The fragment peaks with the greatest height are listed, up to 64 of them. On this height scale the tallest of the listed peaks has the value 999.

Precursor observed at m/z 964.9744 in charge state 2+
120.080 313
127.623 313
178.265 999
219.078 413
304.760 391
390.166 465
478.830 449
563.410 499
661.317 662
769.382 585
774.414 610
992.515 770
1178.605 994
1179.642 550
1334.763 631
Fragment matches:
661.317  y6
774.414  y7
992.515  y9
1178.605  y11
219.078  b2
120.080  immonium F
Peptide matches:
1) SMASAFGVSVAFLDNDLGK, probable
Mods: none; Calculated monoisotopic mass: 1927.9350 Da; Mass error: -0.4 ppm; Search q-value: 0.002; Neutral mass: 1927.934 Da

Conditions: Sample details: organism: Saccharomyces cerevisiae. The protein sample was treated with trypsin for digestion. The peptide ions were fragmented by HCD.